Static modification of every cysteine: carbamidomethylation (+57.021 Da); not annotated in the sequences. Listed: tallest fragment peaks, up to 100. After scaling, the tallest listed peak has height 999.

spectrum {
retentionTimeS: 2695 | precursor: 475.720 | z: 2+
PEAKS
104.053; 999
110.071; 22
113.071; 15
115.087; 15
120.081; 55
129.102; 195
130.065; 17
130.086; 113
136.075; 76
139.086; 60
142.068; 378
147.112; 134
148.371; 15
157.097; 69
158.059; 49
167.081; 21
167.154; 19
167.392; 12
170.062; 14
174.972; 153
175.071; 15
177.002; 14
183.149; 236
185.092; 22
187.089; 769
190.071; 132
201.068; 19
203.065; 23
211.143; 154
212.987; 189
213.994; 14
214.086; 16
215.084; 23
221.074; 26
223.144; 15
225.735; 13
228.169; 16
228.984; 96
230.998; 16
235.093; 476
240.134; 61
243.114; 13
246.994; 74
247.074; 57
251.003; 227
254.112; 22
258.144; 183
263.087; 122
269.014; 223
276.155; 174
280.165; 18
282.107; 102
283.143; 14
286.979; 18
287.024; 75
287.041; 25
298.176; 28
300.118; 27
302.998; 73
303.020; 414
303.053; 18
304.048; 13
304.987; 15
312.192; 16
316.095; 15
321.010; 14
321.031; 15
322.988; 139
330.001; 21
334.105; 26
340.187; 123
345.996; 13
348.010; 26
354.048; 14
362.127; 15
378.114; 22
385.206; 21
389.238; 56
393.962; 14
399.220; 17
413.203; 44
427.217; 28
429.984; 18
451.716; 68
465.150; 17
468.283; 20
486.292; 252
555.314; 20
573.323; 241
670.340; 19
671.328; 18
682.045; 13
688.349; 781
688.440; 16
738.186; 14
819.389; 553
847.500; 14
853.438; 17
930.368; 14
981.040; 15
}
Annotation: 147.112 (y1), 276.155 (y2), 389.238 (y3), 486.292 (y4), 573.323 (y5), 688.349 (y6), 819.389 (y7), 263.087 (b2), 378.114 (b3), 465.150 (b4), 129.102 (y1-H2O), 130.086 (y1-NH3), 258.144 (y2-H2O), 468.283 (y4-H2O), 555.314 (y5-H2O), 670.340 (y6-H2O), 671.328 (y6-NH3), 235.093 (a2), 157.097 (int SP-CO), 167.081 (int SP-H2O), 175.071 (int DS-CO), 183.149 (int PL-CO), 185.092 (int SP), 203.065 (int DS), 211.143 (int PL), 247.074 (int MD), 280.165 (int SPL-H2O), 282.107 (int DSP-H2O), 298.176 (int SPL), 300.118 (int DSP), 316.095 (int MDS-H2O), 334.105 (int MDS), 340.187 (int PLE), 413.203 (int DSPL), 427.217 (int SPLE), 104.053 (immonium M)
Sequence: MMDSPLEK
Confidence: 0.99
Calculated monoisotopic mass: 949.4249 Da | Intensity explained: 57% | Bond coverage: 7 of 7 | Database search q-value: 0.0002 | Organism: Brugia malayi | Order not fixed by the main ion series: none

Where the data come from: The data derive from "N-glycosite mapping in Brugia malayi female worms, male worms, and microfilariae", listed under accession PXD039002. The specimen is from Brugia malayi. The study maps N-linked glycosylation sites across the proteome of the filarial parasite Brugia malayi at three host stages: adult female worms, adult male worms and microfilariae. Tryptic peptides were deglycosylated with PNGase F in 18O water, either without enrichment (total) or after Fbs1-GYR enrichment of N-glycopeptides. Each stage sample was a pooled lysate analysed in technical triplicate. Conditions of this sample: material: whole worms; time: adult female; treatment: PNGase F deglycosylation in 18O water; extract: total tryptic peptides (no enrichment). Enzymatic digestion was performed using trypsin. Recorded with HCD fragmentation (instrument: Q Exactive).